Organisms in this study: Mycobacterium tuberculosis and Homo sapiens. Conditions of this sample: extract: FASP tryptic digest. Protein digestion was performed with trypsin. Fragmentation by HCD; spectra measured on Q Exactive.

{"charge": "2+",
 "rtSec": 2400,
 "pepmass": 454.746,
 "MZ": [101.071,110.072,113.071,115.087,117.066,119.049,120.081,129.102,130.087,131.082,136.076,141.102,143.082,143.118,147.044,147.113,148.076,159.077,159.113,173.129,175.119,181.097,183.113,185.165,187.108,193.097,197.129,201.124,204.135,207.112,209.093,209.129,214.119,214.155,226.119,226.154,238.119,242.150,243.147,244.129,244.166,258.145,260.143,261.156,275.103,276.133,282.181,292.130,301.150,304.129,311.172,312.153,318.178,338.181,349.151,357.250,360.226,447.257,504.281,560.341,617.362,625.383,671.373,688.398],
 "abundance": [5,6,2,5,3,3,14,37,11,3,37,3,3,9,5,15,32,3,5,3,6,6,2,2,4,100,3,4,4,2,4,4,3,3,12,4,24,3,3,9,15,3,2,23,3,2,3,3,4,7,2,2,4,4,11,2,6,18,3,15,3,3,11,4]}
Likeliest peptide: [Carbamidomethyl]-YQISVNK 90%
Mods: carbamidomethylation on the N-terminus
Molecular formula: C40H65N11O13
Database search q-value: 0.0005
Protein match: Fibrinogen beta chain (FGB, P02675)
Residues: 368-374
Measured neutral mass: 907.477 Da
Peak annotations: 101.071 (imm(Q)), 129.102 (y1-18), 130.087 (y1-17), 136.076 (imm(Y)), 147.113 (y1), 159.113 (int(SV-28)), 173.129 (int(IS-28)), 183.113 (int(IS-18)), 187.108 (int(SV)), 193.097 (a1), 201.124 (int(IS)), 214.119 (int(VN)), 214.155 (int(QI-28)), 242.150 (int(QI)), 243.147 (y2-18), 244.129 (y2-17), 261.156 (y2), 301.150 (int(SVN)), 349.151 (b2), 360.226 (y3), 447.257 (y4), 560.341 (y5), 671.373 (y6-17), 688.398 (y6)